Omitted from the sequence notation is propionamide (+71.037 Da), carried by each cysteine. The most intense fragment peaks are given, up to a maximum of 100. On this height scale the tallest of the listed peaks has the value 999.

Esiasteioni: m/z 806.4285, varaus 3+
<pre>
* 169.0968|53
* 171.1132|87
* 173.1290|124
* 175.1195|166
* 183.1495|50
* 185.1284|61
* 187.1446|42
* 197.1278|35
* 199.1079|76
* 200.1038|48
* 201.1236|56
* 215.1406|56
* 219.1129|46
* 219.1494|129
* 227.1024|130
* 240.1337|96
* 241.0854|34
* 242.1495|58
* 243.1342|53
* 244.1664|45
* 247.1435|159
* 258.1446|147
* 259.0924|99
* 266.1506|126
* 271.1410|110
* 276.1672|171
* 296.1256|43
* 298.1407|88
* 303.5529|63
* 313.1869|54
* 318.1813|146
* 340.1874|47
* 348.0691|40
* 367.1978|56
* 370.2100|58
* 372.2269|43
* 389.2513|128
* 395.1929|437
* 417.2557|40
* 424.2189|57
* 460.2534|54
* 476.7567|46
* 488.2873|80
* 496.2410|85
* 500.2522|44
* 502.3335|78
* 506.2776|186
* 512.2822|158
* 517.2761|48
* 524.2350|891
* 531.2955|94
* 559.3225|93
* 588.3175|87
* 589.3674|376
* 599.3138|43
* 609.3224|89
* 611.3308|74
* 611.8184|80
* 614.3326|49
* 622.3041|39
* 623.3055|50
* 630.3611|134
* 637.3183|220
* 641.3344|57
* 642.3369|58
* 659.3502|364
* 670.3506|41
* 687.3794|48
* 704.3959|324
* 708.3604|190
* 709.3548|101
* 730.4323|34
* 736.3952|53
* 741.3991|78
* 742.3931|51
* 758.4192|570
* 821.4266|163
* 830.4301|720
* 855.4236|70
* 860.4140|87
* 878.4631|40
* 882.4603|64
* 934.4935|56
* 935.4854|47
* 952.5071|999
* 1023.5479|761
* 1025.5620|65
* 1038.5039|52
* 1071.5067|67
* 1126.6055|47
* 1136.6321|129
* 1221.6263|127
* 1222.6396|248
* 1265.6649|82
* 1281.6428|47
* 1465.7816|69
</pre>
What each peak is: 175.1195 [y1+]; 276.1672 [y2+]; 389.2513 [y3+]; 502.3335 [y4+]; 589.3674 [y5+]; 704.3959 [y6+]; 476.7567 [y8++]; 512.2822 [y9++]; 1136.6321 [y10+]; 1265.6649 [y11+]; 830.4301 [y15++]; 247.1435 [b2+]; 318.1813 [b3+]; 517.2761 [b5+]; 588.3175 [b6+]; 659.3502 [b7+]; 758.4192 [b8+]; 952.5071 [b10+]; 1023.5479 [b11+]; 1281.6428 [b13+]; 1465.7816 [b15+]; 372.2269 [y3-NH3+]; 687.3794 [y6-NH3+]; 934.4935 [y8-H2O+]; 821.4266 [y15-H2O++]; 1126.6055 [y22-H2O++]; 500.2522 [b5-NH3+]; 641.3344 [b7-H2O+]; 642.3369 [b7-NH3+]; 741.3991 [b8-NH3+]; 935.4854 [b10-NH3+]; 219.1494 [a2+]; 169.0968 [internal PA]; 171.1132 [internal VA]; 173.1290 [internal SL-CO]; 185.1284 [internal LA]; 187.1446 [internal IT-CO]; 197.1278 [internal VP]; 200.1038 [internal AQ]; 201.1236 [internal SL]; 215.1406 [internal IT]; 219.1129 [internal AF]; 242.1495 [internal VAA]; 243.1342 [internal EL]; 259.0924 [internal EE]; 266.1506 [internal PPA]; 271.1410 [internal AAQ]; 298.1407 [internal PAE]; 370.2100 [internal VAAQ]; 395.1929 [internal PPAE]; 524.2350 [internal PPAEE]; 637.3183 [internal PPAEEL]
Peptide matches:
1) FVAAQAAVPPAEELAFTDSLITR | 99%
Theoretical neutral mass: 2416.2638 Da
Precursor mass error: -0.1 ppm
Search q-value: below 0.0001
Precursor neutral mass: 2416.264 Da

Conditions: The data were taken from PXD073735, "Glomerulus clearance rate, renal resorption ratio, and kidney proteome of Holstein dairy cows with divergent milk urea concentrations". Source organism: Bos taurus. Digestion of the proteins employed trypsin. MS/MS acquired on Q Exactive HF.